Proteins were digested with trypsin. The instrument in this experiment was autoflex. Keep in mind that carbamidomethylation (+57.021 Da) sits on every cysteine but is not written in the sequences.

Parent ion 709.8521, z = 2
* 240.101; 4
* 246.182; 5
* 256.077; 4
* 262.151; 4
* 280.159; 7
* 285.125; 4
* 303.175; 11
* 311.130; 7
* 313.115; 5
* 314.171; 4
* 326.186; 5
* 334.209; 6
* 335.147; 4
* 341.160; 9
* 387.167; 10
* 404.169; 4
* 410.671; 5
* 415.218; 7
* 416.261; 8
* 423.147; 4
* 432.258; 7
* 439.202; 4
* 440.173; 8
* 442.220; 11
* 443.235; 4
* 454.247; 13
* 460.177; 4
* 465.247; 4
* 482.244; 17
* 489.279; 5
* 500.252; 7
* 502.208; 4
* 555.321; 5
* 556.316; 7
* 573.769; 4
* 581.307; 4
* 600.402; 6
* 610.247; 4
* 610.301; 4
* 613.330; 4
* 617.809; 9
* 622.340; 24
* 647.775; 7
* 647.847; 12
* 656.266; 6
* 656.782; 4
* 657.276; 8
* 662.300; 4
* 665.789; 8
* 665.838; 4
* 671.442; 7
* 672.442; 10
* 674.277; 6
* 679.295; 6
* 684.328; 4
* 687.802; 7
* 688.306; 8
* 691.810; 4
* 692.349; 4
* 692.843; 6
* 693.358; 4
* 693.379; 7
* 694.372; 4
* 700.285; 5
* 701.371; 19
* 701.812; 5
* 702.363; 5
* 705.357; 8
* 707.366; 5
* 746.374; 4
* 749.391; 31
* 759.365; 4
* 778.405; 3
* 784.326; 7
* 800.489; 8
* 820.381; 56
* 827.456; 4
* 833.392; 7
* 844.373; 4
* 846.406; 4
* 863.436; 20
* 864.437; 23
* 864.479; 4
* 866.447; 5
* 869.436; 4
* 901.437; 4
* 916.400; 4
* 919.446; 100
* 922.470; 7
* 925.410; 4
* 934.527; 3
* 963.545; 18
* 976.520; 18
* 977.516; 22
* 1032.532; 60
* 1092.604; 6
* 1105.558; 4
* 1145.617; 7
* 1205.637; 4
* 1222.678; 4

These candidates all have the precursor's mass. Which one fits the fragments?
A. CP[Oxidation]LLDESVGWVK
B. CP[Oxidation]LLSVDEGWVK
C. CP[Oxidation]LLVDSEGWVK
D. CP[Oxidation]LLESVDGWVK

CP[Oxidation]LLVDSEGWVK, candidate C. b and y ions matched to peaks: 8 for A, 8 for B, 10 for C and 8 for D.

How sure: 0.90
Interpreted peaks: 246.182 (y2), 256.077 (b2-H2O), 387.167 (b3), 415.218 (int LVDS), 432.258 (y3), 482.244 (b4-H2O), 489.279 (y4), 500.252 (b4), 581.307 (b5-H2O), 705.357 (y6), 820.381 (y7), 901.437 (y8-H2O), 919.446 (y8), 1032.532 (y9), 1145.617 (y10)